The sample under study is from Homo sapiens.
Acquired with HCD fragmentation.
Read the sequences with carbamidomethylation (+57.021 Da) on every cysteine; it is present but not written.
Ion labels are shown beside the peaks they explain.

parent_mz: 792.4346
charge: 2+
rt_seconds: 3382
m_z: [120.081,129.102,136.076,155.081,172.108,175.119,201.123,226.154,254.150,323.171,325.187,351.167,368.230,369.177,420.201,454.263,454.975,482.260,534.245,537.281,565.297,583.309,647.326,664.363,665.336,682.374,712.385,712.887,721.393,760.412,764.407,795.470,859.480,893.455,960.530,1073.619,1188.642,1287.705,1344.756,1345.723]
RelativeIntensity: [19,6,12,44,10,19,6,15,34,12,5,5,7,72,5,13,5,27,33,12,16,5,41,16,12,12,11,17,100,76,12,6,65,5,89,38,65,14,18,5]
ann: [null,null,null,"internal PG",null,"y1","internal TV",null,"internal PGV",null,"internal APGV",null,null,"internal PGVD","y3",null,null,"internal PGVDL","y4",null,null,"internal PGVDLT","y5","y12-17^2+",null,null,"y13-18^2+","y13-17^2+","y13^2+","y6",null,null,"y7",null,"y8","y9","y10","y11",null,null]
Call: AAPGVDLTVLLNNMR [0.99]
Modified residues: none
Formula: C68H118N20O21S
Mass error: +2.9 ppm
Explained intensity: 80%
Bond coverage: 11 of 14
Observed mass: 1582.855 Da